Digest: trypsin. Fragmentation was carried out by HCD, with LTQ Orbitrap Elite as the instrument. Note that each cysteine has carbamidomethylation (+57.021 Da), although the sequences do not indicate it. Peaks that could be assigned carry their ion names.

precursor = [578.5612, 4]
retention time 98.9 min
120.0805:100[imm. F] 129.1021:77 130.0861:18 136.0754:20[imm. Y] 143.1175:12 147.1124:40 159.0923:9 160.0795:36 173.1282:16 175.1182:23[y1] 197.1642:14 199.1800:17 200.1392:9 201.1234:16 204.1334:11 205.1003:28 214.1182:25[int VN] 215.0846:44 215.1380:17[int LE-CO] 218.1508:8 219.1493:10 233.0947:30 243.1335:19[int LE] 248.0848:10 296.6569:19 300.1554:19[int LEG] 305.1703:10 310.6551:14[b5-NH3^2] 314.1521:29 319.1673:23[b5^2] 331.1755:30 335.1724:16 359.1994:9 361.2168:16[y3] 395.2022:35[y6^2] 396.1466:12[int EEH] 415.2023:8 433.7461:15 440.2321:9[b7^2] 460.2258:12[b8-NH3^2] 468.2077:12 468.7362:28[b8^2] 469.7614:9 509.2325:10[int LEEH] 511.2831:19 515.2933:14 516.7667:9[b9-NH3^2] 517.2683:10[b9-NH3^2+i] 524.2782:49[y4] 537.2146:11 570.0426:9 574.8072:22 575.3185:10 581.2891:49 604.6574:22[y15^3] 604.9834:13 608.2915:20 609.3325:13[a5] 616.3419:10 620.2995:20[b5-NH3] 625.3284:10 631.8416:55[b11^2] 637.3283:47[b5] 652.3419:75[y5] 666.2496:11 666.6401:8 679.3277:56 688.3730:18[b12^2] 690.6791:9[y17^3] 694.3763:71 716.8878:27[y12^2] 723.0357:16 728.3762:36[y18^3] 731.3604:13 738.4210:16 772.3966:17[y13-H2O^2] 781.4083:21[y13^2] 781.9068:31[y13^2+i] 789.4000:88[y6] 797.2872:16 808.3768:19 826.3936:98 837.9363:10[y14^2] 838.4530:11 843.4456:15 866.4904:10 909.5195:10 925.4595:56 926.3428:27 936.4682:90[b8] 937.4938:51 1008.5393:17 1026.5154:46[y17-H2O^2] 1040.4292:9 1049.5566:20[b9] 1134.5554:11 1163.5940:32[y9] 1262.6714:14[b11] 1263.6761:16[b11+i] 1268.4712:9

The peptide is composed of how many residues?
19 residues in total.

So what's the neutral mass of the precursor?
(m/z − 1.00728) × 4 = 2310.216 Da.

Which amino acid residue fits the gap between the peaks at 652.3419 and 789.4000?
The gap is 137.0581, which matches histidine (H), residue mass 137.0589.

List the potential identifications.
KLEEHLEGIVNIFHQYSVR (99%)

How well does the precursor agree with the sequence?
Using the theoretical m/z of 578.5603, one obtains an error of +1.6 ppm.

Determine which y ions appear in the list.
y1, y3, y4, y5, y6, y9, y12, y13, y14, y15, y17 and y18.